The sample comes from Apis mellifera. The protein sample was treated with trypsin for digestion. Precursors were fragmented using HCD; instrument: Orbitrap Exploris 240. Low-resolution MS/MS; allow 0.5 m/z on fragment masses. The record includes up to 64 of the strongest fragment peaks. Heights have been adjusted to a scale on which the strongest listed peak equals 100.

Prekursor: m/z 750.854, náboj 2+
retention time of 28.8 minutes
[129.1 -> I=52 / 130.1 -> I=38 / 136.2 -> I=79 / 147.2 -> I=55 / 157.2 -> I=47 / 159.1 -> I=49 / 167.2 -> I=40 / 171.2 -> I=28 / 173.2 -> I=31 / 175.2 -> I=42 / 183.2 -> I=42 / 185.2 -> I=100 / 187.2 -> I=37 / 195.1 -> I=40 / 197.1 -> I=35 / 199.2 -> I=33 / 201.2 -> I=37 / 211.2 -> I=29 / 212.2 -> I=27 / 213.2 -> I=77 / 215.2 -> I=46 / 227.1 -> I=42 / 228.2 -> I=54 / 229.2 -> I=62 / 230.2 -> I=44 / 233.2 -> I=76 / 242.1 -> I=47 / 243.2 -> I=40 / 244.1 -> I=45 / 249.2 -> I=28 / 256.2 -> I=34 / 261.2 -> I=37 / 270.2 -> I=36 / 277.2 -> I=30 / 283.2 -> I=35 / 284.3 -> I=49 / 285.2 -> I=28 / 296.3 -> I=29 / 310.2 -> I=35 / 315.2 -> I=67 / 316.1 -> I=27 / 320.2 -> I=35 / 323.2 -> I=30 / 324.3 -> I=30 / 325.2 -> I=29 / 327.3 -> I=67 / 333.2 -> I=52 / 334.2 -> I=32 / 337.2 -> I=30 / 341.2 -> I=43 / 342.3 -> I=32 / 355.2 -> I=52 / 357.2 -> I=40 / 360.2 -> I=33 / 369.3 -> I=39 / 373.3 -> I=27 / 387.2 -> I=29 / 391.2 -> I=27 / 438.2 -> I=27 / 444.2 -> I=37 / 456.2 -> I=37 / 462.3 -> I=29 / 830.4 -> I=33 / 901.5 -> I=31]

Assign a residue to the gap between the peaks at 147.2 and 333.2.
The distance between the peaks is 186.0, which fits the residue mass of tryptophan (W), 186.1.

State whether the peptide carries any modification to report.
None.

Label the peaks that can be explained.
147.2 y1, 333.2 y2, 462.3 y3, 901.5 y6, 456.2 b4, 129.1 y1-H2O, 315.2 y2-H2O, 341.2 b3-H2O, 438.2 b4-H2O, 136.2 imm(Y), 159.1 imm(W)

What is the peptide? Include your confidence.
- QTEPSGIYYEWK: 0.99

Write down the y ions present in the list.
y1, y2, y3 and y6.

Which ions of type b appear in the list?
b4.

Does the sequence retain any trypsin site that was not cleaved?
None were missed.